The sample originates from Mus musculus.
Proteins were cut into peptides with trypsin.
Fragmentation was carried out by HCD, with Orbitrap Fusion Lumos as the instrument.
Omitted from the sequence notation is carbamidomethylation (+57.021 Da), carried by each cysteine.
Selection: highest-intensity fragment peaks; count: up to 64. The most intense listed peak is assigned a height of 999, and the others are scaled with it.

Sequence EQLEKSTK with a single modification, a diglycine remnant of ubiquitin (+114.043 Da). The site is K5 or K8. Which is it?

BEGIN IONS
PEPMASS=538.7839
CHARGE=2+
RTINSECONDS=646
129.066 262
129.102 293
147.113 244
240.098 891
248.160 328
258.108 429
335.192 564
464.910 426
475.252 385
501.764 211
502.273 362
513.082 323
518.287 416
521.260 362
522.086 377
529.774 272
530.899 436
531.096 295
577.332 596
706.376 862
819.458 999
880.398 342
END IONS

Modified at K5: EQLEK[GG]STK. When tested against y1 at 147.113, y2 at 248.160 and y3 at 335.192, the placement at K5 holds and the placement at K8 does not.

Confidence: high
Labelled peaks: 819.46 -> y6, 240.10 -> b2-H2O, 706.38 -> y5, 577.33 -> y4, 335.19 -> y3, 258.11 -> b2, 248.16 -> y2, 129.10 -> y1-H2O, 529.77 -> precursor-H2O++, 147.11 -> y1